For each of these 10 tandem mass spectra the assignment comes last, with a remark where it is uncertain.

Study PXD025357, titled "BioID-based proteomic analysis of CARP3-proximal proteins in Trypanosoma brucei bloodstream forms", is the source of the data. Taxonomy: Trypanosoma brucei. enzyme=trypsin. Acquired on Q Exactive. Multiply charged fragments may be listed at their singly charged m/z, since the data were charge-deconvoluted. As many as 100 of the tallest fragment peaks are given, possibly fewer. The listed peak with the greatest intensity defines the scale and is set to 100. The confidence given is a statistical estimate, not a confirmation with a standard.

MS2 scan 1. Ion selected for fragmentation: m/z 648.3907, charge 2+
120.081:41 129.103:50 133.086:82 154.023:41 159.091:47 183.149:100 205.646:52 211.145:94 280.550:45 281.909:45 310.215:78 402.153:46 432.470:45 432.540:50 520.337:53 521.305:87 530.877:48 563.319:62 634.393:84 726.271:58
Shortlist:
1. [Gln->pyro-Glu]-QQLPLVLLFNK (0.90)
Fragment ions: immonium F = 120.081; y1-H2O = 129.103; int PLV = 310.215; y9-NH3^2+ = 520.337; y4 = 521.305; b5 = 563.319; y5 = 634.393

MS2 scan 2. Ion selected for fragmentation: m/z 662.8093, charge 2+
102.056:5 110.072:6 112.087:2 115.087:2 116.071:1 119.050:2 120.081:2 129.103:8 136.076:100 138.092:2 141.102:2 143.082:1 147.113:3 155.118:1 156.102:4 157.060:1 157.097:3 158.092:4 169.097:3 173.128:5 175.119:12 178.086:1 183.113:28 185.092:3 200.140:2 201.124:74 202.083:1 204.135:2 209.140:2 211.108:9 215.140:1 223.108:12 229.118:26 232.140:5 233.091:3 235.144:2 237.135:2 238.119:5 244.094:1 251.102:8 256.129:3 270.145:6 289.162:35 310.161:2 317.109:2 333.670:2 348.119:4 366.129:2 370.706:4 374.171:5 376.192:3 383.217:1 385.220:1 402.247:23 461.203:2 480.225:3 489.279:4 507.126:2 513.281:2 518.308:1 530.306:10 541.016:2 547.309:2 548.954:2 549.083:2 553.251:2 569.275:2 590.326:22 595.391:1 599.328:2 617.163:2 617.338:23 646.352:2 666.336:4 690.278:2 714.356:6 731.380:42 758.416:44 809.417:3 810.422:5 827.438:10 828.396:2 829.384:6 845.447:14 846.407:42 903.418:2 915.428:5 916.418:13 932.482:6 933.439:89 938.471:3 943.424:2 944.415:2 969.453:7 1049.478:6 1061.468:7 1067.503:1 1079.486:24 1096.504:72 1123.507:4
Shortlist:
1. EVYSDNSQLGGR (0.99)
Fragment ions: a1 = 102.056; immonium R-NH3 = 112.087; immonium Y = 136.076; y1-NH3 = 158.092; y1 = 175.119; a2 = 201.124; int NS = 202.083; b2-H2O = 211.108; int YS-CO = 223.108; b2 = 229.118; y2 = 232.140; int YS-H2O = 233.091; int YS = 251.102; y3 = 289.162; int SDN = 317.109; int YSD-H2O = 348.119; int YSD = 366.129; b3-H2O = 374.171; y4-NH3 = 385.220; y4 = 402.247; b4-H2O = 461.203; y5-NH3 = 513.281; y5 = 530.306; y6-H2O = 599.328; y6 = 617.338; b6-H2O = 690.278; y7-NH3 = 714.356; y7 = 731.380; y8-H2O = 828.396; y8-NH3 = 829.384; y8 = 846.407; y9-H2O = 915.428; y9-NH3 = 916.418; y9 = 933.439; y10-NH3 = 1079.486; y10 = 1096.504

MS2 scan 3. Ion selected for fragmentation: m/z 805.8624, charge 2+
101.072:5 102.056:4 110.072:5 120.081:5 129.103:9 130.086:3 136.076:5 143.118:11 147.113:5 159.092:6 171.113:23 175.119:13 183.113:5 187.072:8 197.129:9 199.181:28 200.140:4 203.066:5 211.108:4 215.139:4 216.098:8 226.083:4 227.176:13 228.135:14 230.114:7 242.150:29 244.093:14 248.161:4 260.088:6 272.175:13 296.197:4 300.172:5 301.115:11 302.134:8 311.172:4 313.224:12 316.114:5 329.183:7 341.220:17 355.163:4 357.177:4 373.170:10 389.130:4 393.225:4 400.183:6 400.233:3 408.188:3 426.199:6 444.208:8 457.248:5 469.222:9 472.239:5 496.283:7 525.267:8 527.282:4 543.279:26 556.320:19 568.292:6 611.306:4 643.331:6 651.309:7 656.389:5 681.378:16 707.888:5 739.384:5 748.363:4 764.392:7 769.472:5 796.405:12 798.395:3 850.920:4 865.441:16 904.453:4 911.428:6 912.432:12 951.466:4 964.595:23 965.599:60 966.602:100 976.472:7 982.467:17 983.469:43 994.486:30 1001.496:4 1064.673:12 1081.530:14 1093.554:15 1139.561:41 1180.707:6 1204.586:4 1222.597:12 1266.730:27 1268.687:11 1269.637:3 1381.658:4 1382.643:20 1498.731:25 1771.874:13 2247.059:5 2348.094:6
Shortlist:
1. SDGEEVETLEEFAR (0.90)
Fragment ions: immonium E = 102.056; immonium F = 120.081; y1 = 175.119; b2 = 203.066; b3 = 260.088; b4 = 389.130; y3 = 393.225; y5 = 651.309; y6 = 764.392; y7 = 865.441; y8-H2O = 976.472; y8 = 994.486; y9 = 1093.554; y10-H2O = 1204.586; y10 = 1222.597

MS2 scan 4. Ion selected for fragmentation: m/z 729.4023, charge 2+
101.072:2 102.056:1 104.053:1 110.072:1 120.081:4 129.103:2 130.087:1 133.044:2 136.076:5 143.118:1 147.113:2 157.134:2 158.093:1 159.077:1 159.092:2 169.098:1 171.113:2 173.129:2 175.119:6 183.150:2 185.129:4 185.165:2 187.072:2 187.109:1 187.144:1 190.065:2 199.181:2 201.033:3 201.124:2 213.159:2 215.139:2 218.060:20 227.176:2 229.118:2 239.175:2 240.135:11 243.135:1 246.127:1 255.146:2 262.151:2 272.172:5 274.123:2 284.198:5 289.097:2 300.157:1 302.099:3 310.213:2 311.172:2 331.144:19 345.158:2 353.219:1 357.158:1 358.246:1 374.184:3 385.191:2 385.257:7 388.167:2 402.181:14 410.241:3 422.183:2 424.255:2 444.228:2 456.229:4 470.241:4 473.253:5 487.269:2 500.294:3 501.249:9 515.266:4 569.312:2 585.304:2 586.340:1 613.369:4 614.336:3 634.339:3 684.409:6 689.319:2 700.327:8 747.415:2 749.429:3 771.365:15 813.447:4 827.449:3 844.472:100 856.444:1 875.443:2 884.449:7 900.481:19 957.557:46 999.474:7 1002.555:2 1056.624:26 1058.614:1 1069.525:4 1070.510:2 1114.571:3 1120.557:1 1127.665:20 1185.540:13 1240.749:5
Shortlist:
1. GC[Carbamidomethyl]LAVLPLVLC[Carbamidomethyl]SR (0.99)
Fragment ions: immonium C(cam) = 133.044; int AV-CO = 143.118; int LA-CO = 157.134; y1-NH3 = 158.093; int AV = 171.113; y1 = 175.119; int LA = 185.129; int VL-CO = 185.165; a2 = 190.065; int VL = 213.159; b2 = 218.060; int C[Carbamidomethyl]L-CO = 246.127; y2 = 262.151; int C[Carbamidomethyl]L = 274.123; int LAV = 284.198; int VLP = 310.213; b3 = 331.144; int C[Carbamidomethyl]LA = 345.158; a4 = 374.184; b4 = 402.181; y3 = 422.183; int C[Carbamidomethyl]LAV = 444.228; a5 = 473.253; b5 = 501.249; a6 = 586.340; b6 = 614.336; y5 = 634.339; y6 = 747.415; y7-NH3 = 827.449; y7 = 844.472; y8 = 957.557; y9 = 1056.624; y10 = 1127.665; y11 = 1240.749

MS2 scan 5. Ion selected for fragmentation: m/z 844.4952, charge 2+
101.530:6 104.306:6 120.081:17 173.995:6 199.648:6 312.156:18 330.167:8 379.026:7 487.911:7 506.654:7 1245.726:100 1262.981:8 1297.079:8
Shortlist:
1. ETVIPALMGIVLIYR (0.60)
Fragment ions: b3-H2O = 312.156; b3 = 330.167; y11 = 1245.726

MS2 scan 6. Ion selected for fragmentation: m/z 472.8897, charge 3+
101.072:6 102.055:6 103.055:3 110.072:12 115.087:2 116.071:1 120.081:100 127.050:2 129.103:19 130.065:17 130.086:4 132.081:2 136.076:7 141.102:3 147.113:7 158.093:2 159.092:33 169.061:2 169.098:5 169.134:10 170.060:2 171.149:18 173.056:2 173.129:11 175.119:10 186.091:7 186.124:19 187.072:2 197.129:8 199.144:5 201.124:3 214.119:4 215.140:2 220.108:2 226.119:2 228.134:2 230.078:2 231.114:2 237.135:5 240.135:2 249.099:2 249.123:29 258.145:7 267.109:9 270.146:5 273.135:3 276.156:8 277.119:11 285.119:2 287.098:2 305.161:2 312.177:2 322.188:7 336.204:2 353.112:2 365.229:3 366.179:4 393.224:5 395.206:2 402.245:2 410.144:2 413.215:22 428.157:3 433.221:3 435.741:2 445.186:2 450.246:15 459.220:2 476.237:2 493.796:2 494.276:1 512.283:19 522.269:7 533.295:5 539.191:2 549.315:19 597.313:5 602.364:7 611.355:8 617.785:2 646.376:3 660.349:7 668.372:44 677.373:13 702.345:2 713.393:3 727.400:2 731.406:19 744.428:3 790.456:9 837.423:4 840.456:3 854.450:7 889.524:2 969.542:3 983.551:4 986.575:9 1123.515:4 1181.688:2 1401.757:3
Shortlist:
1. FEGDNWGVVHEK (0.99)
Fragment ions: immonium E = 102.055; immonium H = 110.072; immonium F = 120.081; y1-H2O = 129.103; y1-NH3 = 130.086; y1 = 147.113; immonium W = 159.092; int EG-H2O = 169.061; int VV-CO = 171.149; int GD = 173.056; int EG = 187.072; int VV = 199.144; int DN = 230.078; int VH = 237.135; int HE-H2O = 249.099; a2 = 249.123; y2-H2O = 258.145; int HE = 267.109; y2 = 276.156; b2 = 277.119; int GDN = 287.098; int VVH = 336.204; int VHE = 366.179; int GVVH = 393.224; y3-H2O = 395.206; y3 = 413.215; y8-NH3^2+ = 476.237; y4-H2O = 494.276; y4 = 512.283; y5 = 611.355; y6 = 668.372; y7-NH3 = 837.423; y7 = 854.450

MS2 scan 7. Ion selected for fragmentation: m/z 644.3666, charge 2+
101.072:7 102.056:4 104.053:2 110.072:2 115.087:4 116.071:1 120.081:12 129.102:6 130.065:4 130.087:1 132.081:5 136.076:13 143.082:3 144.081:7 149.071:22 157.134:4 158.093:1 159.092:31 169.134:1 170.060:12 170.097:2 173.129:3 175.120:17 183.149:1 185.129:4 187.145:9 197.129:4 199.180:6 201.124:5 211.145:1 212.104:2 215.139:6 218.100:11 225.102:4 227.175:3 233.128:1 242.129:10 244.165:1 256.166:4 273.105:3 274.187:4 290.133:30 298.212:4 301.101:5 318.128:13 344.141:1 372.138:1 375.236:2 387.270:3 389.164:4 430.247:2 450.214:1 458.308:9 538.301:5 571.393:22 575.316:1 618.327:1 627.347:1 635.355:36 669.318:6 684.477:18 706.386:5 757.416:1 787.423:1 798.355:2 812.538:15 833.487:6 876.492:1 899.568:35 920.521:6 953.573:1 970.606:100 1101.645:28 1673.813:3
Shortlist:
1. WMASQLLALVR (0.99)
Fragment ions: immonium Q = 101.072; immonium M = 104.053; int LA-CO = 157.134; y1-NH3 = 158.093; immonium W = 159.092; y1 = 175.120; int LA = 185.129; int LL-CO = 199.180; int LL = 227.175; y2 = 274.187; a2 = 290.133; int LLA = 298.212; b2 = 318.128; y3 = 387.270; b3 = 389.164; y4 = 458.308; y5 = 571.393; precursor-H2O^2+ = 635.355; y6 = 684.477; y7 = 812.538; y8 = 899.568; y9-NH3 = 953.573; y9 = 970.606; y10 = 1101.645

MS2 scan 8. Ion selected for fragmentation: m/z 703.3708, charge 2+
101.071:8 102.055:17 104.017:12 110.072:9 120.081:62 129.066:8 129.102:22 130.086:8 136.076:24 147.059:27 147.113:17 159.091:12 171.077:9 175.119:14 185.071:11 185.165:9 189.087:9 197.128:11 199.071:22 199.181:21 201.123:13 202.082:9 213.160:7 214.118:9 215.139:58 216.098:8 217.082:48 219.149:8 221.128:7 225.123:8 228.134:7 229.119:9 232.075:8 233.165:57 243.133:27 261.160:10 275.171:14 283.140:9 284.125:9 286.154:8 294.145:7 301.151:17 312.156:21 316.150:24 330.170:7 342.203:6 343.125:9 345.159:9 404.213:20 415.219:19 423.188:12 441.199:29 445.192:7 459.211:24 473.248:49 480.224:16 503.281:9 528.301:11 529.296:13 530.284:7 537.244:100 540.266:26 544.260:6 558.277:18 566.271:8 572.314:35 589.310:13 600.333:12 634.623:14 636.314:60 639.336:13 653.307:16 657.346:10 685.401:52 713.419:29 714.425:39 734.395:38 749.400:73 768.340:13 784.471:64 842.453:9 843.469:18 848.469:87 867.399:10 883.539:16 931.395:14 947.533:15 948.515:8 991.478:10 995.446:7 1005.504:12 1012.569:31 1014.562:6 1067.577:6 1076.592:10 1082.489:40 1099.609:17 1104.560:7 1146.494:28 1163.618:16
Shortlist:
1. EISEVVLVGGM[Oxidation]TR (0.99)
Fragment ions: a1 = 102.055; y1 = 175.119; int VGG = 214.118; a2 = 215.139; b2-H2O = 225.123; b2 = 243.133; b3-H2O = 312.156; int SEV = 316.150; b3 = 330.170; int SEVV = 415.219; b4-H2O = 441.199; b4 = 459.211; y5-CH4SO = 473.248; y4 = 480.224; y10-NH3^2+ = 530.284; y5 = 537.244; b5-H2O = 540.266; b5 = 558.277; y6-CH4SO = 572.314; y6 = 636.314; b6-H2O = 639.336; b6 = 657.346; y7-CH4SO = 685.401; y7 = 749.400; y8-CH4SO = 784.471; y8 = 848.469; y9-CH4SO = 883.539; y9 = 947.533; y10 = 1076.592; y11-CH4SO = 1099.609; y11 = 1163.618

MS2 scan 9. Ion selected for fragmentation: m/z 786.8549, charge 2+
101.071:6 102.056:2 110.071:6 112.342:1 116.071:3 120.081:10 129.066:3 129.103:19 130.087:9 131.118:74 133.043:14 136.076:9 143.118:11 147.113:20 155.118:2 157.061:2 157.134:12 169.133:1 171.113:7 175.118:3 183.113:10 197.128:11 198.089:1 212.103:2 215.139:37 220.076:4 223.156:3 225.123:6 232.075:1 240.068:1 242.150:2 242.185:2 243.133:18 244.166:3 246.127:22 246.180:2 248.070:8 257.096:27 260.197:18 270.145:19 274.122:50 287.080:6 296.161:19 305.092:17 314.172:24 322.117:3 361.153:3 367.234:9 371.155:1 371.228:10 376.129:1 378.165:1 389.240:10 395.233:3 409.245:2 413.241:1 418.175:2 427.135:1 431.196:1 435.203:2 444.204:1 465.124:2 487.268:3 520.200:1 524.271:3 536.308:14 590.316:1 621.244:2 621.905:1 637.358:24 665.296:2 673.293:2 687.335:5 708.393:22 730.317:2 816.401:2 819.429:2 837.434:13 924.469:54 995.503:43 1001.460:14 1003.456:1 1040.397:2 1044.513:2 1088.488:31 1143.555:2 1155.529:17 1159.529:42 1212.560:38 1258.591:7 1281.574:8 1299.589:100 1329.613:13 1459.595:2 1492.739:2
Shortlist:
1. LC[Carbamidomethyl]SGC[Carbamidomethyl]ASEATFELK (0.99)
Fragment ions: immonium E = 102.056; immonium F = 120.081; y1-H2O = 129.103; y1-NH3 = 130.087; immonium C(cam) = 133.043; y1 = 147.113; int EL-CO = 215.139; int C[Carbamidomethyl]S-CO = 220.076; int EL-H2O = 225.123; int C[Carbamidomethyl]A = 232.075; y2-H2O = 242.185; int EL = 243.133; a2 = 246.127; int C[Carbamidomethyl]S = 248.070; y2 = 260.197; b2 = 274.122; int C[Carbamidomethyl]SG-H2O = 287.080; int C[Carbamidomethyl]SG = 305.092; b3 = 361.153; y3-H2O = 371.228; int SGC[Carbamidomethyl]A = 376.129; int TFE = 378.165; y3 = 389.240; b4 = 418.175; int C[Carbamidomethyl]SGC[Carbamidomethyl] = 465.124; y4 = 536.308; y5 = 637.358; y6 = 708.393; y13^2+ = 730.317; y7-H2O = 819.429; y7 = 837.434; y8 = 924.469; y9 = 995.503; y10 = 1155.529; y11 = 1212.560; y12-H2O = 1281.574; y12 = 1299.589

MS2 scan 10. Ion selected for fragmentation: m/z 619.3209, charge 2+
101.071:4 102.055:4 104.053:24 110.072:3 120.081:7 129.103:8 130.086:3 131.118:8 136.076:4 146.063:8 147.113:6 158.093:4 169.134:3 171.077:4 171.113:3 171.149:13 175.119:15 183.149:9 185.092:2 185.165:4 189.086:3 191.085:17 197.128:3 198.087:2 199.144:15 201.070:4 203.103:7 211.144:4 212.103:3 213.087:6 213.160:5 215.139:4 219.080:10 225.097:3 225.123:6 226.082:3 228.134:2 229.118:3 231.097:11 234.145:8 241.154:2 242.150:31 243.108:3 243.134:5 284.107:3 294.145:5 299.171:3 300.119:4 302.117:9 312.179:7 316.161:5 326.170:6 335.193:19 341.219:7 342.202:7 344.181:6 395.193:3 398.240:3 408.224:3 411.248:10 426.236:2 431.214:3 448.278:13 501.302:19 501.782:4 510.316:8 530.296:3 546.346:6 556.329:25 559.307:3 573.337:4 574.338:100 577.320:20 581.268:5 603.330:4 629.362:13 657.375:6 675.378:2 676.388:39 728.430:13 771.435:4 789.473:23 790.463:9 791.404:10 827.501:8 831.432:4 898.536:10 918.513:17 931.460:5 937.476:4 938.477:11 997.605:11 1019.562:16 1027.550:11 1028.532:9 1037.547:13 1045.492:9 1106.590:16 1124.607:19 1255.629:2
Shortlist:
1. MSTELVEITSK (0.99)
Fragment ions: immonium E = 102.055; immonium M = 104.053; y1-H2O = 129.103; y1-NH3 = 130.086; y1 = 147.113; a2 = 191.085; b2-H2O = 201.070; b2 = 219.080; y2 = 234.145; b3-H2O = 302.117; int TEL-H2O = 326.170; y3 = 335.193; int ELV = 342.202; int TEL = 344.181; int STEL = 431.214; y4 = 448.278; y5-H2O = 559.307; y5 = 577.320; y6 = 676.388; y7 = 789.473; y8 = 918.513; y9 = 1019.562; y10 = 1106.590